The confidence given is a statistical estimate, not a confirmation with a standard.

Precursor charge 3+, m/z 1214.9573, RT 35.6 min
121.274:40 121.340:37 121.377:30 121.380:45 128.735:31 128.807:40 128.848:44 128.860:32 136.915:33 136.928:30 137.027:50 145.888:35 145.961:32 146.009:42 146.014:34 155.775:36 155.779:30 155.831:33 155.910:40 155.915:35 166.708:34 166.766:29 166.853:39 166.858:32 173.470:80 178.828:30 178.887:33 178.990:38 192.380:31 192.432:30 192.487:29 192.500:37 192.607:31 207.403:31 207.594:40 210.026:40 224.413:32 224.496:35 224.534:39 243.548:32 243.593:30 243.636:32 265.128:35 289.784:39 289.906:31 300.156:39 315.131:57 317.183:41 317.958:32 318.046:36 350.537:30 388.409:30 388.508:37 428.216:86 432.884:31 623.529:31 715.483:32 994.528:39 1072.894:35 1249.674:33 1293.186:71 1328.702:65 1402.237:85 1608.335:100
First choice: IGEQPSDLFASAPAGTLPEKELGMTVQNITSEIAK
Match probability: 0.60
Identified fragments: 300.156 (b3) | 315.131 (GEQ internal) | 428.216 (b4) | 994.528 (y18++) | 1249.674 (y24++) | 1293.186 (y25++) | 1328.702 (y26++) | 1402.237 (y27++) | 1608.335 (y31++)

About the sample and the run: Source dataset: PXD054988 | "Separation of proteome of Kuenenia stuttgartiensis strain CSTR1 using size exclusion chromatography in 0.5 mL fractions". Sample source (organism): Candidatus Kuenenia stuttgartensis. Sample details: run type: fraction series; strain: CSTR1; material: cell extract; extract: size exclusion fraction F3 (0.5 mL); fraction: F3. Peptides were produced with trypsin as the protease. Mass spectrometer Orbitrap Fusion, fragmentation HCD.